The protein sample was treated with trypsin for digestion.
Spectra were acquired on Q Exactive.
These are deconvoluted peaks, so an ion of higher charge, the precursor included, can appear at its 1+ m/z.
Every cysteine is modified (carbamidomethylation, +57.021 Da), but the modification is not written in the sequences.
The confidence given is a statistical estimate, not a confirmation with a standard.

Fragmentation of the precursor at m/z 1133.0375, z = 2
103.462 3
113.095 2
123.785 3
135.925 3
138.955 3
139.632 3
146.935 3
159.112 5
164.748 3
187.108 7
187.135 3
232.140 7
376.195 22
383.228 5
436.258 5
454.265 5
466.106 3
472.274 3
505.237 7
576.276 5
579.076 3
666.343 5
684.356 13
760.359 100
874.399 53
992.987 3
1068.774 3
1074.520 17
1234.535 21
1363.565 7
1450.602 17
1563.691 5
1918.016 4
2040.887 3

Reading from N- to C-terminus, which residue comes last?
Arginine (R).

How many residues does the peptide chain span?
A total of 22 residues.

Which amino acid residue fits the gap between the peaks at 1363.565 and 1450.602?
Gap of 87.037 observed, consistent with residue mass 87.032 for serine (S).

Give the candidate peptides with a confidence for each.
SVLTATELSECSINPSAEGSGR
How sure: almost certain
Lower-ranked matches: none

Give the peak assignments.
159.112 a_2+ | 187.108 b_2+ | 232.140 y_2+ | 376.195 y_4+ | 383.228 b_4-H2O+ | 454.265 b_5-H2O+ | 472.274 b_5+ | 505.237 y_5+ | 576.276 y_6+ | 684.356 b_7-H2O+ | 760.359 y_8+ | 874.399 y_9+ | 1074.520 y_11+ | 1234.535 y_12+ | 1363.565 y_13+ | 1450.602 y_14+ | 1563.691 y_15+

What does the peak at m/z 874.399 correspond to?
The peak at m/z 874.399 is the ion y_9+, which here means the last 9 residues (NPSAEGSGR), charge 1+.